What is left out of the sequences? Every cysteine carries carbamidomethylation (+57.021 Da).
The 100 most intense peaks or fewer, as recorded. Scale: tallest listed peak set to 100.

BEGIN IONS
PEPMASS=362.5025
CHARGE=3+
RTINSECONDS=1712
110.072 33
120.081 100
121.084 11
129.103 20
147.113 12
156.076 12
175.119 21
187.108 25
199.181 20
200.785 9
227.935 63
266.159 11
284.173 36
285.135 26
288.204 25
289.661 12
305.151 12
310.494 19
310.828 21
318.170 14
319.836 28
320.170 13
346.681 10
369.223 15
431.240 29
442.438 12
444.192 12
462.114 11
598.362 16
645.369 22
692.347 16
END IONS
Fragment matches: 147.113 (y1 +K); 284.173 (y2 +H); 431.240 (y3 +F); 289.661 (y4++ +F); 318.170 (y5++ +G); 346.681 (y6++ +G); 129.103 (y1-H2O); 444.192 (b5-CH4SO); 110.072 (immonium H); 120.081 (immonium F); 121.084 (immonium F 13C)
Peptide: M(+15.99)M(+15.99)VGGFFHK
How sure: almost certain
Modified residues: oxidation on M1 and oxidation on M2
Elemental formula: C49H72N12O12S2
Calculated monoisotopic mass: 1084.4834 Da
Error: +2.1 ppm
Intensity explained: 42%
Backbone bonds with an ion: 6 of 8
Precursor neutral mass: 1084.486 Da

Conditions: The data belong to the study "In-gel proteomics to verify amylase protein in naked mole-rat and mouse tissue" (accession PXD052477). Species listed for the study: Mus musculus and Heterocephalus glaber. Sample conditions: extract: in-gel tryptic digest. Enzymatic digestion was performed using trypsin. Note that the data were acquired on Orbitrap Exploris 480 with HCD fragmentation.